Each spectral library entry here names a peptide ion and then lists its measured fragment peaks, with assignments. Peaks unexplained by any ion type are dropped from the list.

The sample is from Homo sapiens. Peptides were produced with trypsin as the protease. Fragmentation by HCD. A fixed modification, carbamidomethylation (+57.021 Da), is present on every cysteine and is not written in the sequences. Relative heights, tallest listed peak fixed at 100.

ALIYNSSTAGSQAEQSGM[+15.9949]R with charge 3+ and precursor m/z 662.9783
101.072, 42% immonium Q; 102.056, 15% immonium E; 136.076, 58% immonium Y;
157.134, 100% a2; 173.092, 16% internal TA; 175.120, 58% y1;
185.128, 100% b2; 200.104, 12% internal QA; 278.113, 11% internal YN;
298.214, 32% b3; 379.177, 36% y3; 402.212, 12% y4-64;
466.210, 53% y4; 530.270, 36% y5-64; 594.267, 65% y5;
654.288, 17% y13-18^2+; 659.312, 39% y6-64; 723.308, 85% y6;
730.350, 68% y7-64; 776.333, 11% y7-18; 794.348, 87% y7;
922.405, 28% y8; 1066.455, 31% y10
Est. probability: 0.99

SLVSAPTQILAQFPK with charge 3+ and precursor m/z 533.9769
101.071, 15% immonium Q; 120.081, 22% immonium F; 129.102, 5% y1-18;
147.113, 8% y1; 169.098, 10% internal AP; 171.113, 6% internal PT-28;
173.128, 100% a2; 181.097, 6% internal PT-18; 185.165, 30% internal LV-28;
187.108, 4% internal VS; 199.108, 8% internal PT; 200.102, 6% internal AQ;
201.123, 54% b2; 213.160, 9% internal LV; 244.165, 23% y2;
300.191, 8% b3; 309.155, 12% internal PTQ-18; 313.186, 8% internal LAQ;
327.165, 17% internal PTQ; 391.234, 10% y3; 440.250, 19% b5-18;
458.261, 8% b5; 519.291, 4% y4; 571.830, 11% y10^2+;
590.333, 24% y5; 703.415, 31% y6; 766.404, 5% b8-18;
784.417, 4% b8; 816.498, 16% y7; 944.545, 5% y8
Est. probability: 0.99